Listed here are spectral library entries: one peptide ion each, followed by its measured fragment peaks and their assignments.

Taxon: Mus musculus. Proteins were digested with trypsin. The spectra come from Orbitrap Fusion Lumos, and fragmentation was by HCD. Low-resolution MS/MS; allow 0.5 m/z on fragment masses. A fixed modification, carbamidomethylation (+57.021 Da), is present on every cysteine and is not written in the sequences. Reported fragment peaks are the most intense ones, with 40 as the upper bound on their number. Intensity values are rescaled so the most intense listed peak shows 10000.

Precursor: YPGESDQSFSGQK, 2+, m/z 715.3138
129.2[1250] [y1-H2O+] | 136.1[1881] | 147.1[1943] [y1+] | 155.0[722] | 175.1[791] | 233.1[1173] [a2+] |
283.1[748] | 284.1[1183] | 419.2[1642] [y4+] | 426.1[754] | 447.2[770] [b4+] | 511.3[1167] |
540.4[758] | 554.4[756] | 559.8[1001] | 593.1[931] | 601.1[2023] | 615.8[950] |
625.4[1221] | 633.9[10000] [y12++] | 644.2[1264] | 653.2[949] [y6+] | 676.3[733] | 678.4[1596] |
679.2[881] | 683.0[1085] | 684.2[982] | 691.4[693] | 697.3[1995] | 698.3[931] |
706.5[1488] [p-H2O++] | 710.2[753] | 754.4[816] | 781.3[763] [y7+] | 829.3[684] | 830.3[760] |
896.5[753] [y8+] | 900.6[1019] | 983.5[774] | 997.5[760]
How sure: confident

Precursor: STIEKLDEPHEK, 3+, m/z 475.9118
116.1[3391] | 129.1[7559] [y1-H2O+] | 143.1[5904] | 147.1[3884] [y1+] | 161.1[3610] [a2+] | 171.2[2514] [b2-H2O+] |
175.1[3262] | 185.1[3481] | 187.1[4305] | 189.2[2809] [b2+] | 204.1[4186] | 205.1[2572] |
206.2[2400] | 215.1[2798] | 240.2[3330] | 248.2[2831] | 304.2[4632] | 305.3[4554] |
332.2[2580] | 361.4[2684] | 457.3[3064] | 458.2[6255] | 459.1[2841] | 466.7[3068] |
470.2[4787] [p-H2O+++] | 498.3[4620] [y8++] | 510.4[3665] [y4+] | 526.0[2989] | 553.9[4726] | 563.1[3252] [y9++] |
607.7[10000] | 608.3[6145] | 619.4[7408] [y10++] | 620.2[3598] | 657.5[5241] | 662.5[2574] |
663.4[3252] | 754.2[3479] [y6+] | 867.3[4469] [y7+] | 939.5[2852]
How sure: confident

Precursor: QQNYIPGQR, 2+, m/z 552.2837
129.1[661] | 146.1[534] | 175.2[1253] [y1+] | 215.1[882] | 229.1[489] | 239.1[602] [b2-H2O+] |
240.2[807] [b2-NH3+] | 243.2[1031] | 257.2[530] [b2+] | 259.2[670] | 276.2[4166] | 319.2[1208] |
347.1[899] | 354.2[2442] [b3-NH3+] | 360.2[463] [y3+] | 440.2[658] [y4-NH3+] | 457.3[9705] [y4+] | 458.2[1385] [y4+ 13C] |
472.2[632] | 489.2[2225] | 490.2[648] | 508.3[483] | 516.2[688] [b4-H2O+] | 517.2[2193] [b4-NH3+] |
518.2[652] [b4-NH3+ 13C] | 534.5[2280] | 535.4[1371] | 543.4[10000] [p-H2O++] | 544.6[805] | 570.3[1804] [y5+] |
571.3[592] [y5+ 13C] | 585.3[760] | 602.3[532] | 629.4[507] [b5-H2O+] | 733.4[1220] [y6+] | 790.4[696] |
847.4[3144] [y7+] | 848.4[1141] [y7+ 13C] | 861.5[2264] | 862.4[874]
How sure: confident